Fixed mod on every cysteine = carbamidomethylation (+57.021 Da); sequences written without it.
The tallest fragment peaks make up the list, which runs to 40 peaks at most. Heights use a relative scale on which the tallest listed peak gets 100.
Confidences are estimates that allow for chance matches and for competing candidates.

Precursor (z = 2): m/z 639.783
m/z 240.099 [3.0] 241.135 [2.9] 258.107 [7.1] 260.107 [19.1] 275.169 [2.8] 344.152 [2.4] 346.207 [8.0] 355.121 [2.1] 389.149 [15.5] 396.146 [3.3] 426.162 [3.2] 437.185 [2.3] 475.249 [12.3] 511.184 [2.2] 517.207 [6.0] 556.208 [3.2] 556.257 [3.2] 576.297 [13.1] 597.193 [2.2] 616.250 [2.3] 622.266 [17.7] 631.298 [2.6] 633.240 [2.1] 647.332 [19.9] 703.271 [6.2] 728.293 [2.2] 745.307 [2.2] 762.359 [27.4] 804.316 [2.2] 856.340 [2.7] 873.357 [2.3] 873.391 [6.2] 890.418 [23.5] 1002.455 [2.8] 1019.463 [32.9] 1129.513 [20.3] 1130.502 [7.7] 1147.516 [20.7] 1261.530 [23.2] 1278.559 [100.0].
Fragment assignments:
internal-QE-H2O	240.099
internal-QE	258.107
b2	260.107
y2	275.169
y3	346.207
b3	389.149
y4	475.249
b4	517.207
y5	576.297
y6	647.332
b6	703.271
y7	762.359
b7	804.316
y8-NH3	873.391
y8	890.418
y9	1019.463
y10-H2O	1129.513
y10-NH3	1130.502
y10	1147.516
p	1278.559
Peptide: MQEQDATEAQK (99%)
Share of listed intensity explained: 80%
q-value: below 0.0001
From protein: rRNA-processing protein EBP2 (EBP2, P36049)
Location: 91-101
Protein's organism: Saccharomyces cerevisiae
Measured neutral mass: 1277.551 Da
Order not shown by the fragments: Q10-K11

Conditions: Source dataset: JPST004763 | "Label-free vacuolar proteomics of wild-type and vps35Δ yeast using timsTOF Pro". Sample species: Saccharomyces cerevisiae. The sample: strain: BY4741; material: isolated vacuoles; genotype: vps35 deletion; time: stationary phase. Digestion enzyme: trypsin. Instrument | timsTOF Pro.